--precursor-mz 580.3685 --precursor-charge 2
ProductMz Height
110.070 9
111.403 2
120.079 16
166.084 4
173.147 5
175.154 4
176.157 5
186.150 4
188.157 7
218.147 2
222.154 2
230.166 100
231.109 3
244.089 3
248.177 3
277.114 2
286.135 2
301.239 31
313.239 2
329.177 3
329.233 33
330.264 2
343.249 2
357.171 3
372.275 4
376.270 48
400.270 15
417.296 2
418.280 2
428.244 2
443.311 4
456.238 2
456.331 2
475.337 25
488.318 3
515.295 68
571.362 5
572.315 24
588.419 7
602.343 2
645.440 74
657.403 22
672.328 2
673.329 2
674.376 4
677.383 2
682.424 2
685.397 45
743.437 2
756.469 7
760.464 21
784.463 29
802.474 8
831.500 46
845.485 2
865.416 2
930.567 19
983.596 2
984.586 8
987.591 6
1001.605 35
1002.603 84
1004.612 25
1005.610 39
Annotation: 376.270 -> y1, 475.337 -> y2, 588.419 -> y3, 645.440 -> y4, 760.464 -> y5, 831.500 -> y6, 329.233 -> b1, 400.270 -> b2, 515.295 -> b3, 572.315 -> b4, 685.397 -> b5, 784.463 -> b6, 743.437 -> y5-NH3, 301.239 -> a1, 372.275 -> a2, 657.403 -> a5, 756.469 -> a6, 571.362 -> precursor-H2O²⁺, 244.089 -> internal-ADG, 286.135 -> internal-DGL, 357.171 -> internal-ADGL, 230.166 -> tag ion
Peptide call: (+229.16)-VADGLVK(+229.16)
Confidence in the match: 0.99
Formula: C47[13C]8H96N10[15N]2O14; Mass error: -13.2 ppm; Share of listed intensity explained: 65%; Bond coverage: 6 of 6; From protein: Dynactin subunit 3 (Dctn3, Q9Z0Y1); Protein positions: 33-39; Observed mass: 1158.722 Da; Stretches of unproven order: none

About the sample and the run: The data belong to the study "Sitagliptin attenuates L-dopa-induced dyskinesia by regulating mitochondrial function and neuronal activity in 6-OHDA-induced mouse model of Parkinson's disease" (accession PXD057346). The sample is from Mus musculus. Experimental condition: run type: fraction series; material: striatum; mixed conditions: vehicle + L-dopa and sitagliptin + L-dopa; fraction: fraction 01. Digestion protease: trypsin. Acquisition details: instrument Orbitrap Exploris 240, fragmentation HCD.